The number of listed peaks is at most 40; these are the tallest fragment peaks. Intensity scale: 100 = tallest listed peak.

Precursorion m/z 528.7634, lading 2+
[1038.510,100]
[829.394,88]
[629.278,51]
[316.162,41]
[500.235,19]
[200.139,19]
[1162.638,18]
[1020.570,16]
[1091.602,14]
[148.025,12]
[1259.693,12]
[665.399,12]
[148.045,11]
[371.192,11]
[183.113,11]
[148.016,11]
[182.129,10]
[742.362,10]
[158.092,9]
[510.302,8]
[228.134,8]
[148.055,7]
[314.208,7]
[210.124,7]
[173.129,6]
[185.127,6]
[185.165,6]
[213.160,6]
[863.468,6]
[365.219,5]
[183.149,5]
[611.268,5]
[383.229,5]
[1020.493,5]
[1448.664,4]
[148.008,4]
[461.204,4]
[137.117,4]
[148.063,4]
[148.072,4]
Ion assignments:
* 185.127 = y1+
* 371.192 = y3+
* 500.235 = y4+
* 629.278 = y5+
* 742.362 = y6+
* 829.394 = y7+
* 228.134 = b2+
* 611.268 = y5-H2O+
* 210.124 = b2-H2O+
* 200.139 = a2+
Assignment: QVSIEEGER(+10.01)
Estimated confidence: 0.99
Modified residues: a heavy SILAC label on R9
Elemental formula: C36[13C]6H71N9[15N]4O18
Calculated monoisotopic mass: 1055.5123 Da
Intensity explained: 38%
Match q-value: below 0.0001
Observed mass: 1055.512 Da
Residues the ladder does not order: Q1-V2, G7-E8

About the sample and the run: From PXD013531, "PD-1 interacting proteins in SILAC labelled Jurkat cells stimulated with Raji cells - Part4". The biological source of the sample is Homo sapiens. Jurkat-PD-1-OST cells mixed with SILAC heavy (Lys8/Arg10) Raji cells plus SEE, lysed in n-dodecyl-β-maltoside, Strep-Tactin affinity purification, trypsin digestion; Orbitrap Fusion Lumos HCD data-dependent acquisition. Recorded for this sample: strain: Jurkat T cells with heavy-labelled Raji B cells; material: PD-1-OST affinity-purified complexes from cell lysate; extract: Strep-Tactin affinity purification. For digestion, trypsin was used. Instrument used: Orbitrap Fusion Lumos. Charge deconvolution was applied to those fragments whose charge was readable.